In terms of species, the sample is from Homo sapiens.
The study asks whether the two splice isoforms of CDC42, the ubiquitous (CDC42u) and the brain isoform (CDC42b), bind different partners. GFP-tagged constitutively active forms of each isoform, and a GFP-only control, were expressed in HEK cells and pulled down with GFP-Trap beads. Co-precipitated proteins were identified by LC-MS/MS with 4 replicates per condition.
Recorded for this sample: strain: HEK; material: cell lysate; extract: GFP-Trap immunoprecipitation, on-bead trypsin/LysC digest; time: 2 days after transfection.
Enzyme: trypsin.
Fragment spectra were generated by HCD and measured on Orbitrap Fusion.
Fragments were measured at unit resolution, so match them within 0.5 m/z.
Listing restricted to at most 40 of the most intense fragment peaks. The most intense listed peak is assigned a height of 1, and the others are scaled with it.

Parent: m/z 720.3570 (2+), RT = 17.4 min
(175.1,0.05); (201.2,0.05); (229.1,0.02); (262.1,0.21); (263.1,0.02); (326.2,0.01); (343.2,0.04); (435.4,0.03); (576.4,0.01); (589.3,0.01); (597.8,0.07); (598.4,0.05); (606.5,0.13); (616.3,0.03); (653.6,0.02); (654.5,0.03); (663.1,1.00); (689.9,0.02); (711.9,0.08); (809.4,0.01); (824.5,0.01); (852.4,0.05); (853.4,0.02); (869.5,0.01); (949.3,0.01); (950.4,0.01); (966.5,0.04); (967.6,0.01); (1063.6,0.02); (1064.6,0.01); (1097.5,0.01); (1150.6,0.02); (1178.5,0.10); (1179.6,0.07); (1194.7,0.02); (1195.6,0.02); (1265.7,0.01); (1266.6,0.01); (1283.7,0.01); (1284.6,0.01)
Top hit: DLPMNPRPQESR 0.99
Formula: C59H98N20O20S
Calculated monoisotopic mass: 1438.6987 Da
Precursor mass error: +0.5 ppm
Share of listed intensity explained: 80%
Backbone bonds with an ion: 6 of 11
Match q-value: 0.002
Protein: Serine/threonine-protein kinase MRCK alpha (CDC42BPA, Q5VT25)
Taxon: Homo sapiens
Order taken from the database: P3-N5, P6-R7, P8-E10
Assigned peaks: 175.1 -> y1 | 262.1 -> y2 | 616.3 -> y5 | 435.4 -> y7(2+) | 606.5 -> y10(2+) | 663.1 -> y11(2+) | 229.1 -> b2 | 1178.5 -> b10 | 598.4 -> y5-H2O | 852.4 -> y7-NH3 | 966.5 -> y8-NH3 | 1194.7 -> y10-NH3 | 201.2 -> a2 | 853.4 -> y7-NH3 iso1 | 967.6 -> y8-NH3 iso1 | 1179.6 -> b10 iso1 | 1195.6 -> y10-NH3 iso1